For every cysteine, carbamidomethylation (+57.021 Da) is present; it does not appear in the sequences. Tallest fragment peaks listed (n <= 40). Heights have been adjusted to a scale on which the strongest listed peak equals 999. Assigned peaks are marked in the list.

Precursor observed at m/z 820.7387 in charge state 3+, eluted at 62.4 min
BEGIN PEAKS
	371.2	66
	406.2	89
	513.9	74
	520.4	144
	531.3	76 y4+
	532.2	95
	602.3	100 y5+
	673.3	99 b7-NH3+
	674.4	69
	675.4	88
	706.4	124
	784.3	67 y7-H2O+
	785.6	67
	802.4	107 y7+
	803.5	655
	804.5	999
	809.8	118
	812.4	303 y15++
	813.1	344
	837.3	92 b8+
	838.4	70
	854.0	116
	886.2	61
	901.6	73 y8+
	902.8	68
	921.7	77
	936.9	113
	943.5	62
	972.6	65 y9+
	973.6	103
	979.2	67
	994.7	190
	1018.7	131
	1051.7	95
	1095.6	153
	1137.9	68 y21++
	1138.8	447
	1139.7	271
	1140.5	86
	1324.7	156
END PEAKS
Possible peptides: {"GQSSNDTFPTAMHIAVVTAINER isolated at M+1": "about even, 40%", "GQSSN(+0.98)DTFPTAMHIAVVTAINER": "less likely, 10%", "GQSSNDTFPTAMHIAVVTAIN(+0.98)ER": "less likely, 10%"}

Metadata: The biological material was derived from Cutibacterium granulosum DSM 20700. For digestion, trypsin was used. Instrument: Orbitrap Fusion Lumos; fragmentation: CID. Low-resolution MS/MS; allow 0.5 m/z on fragment masses.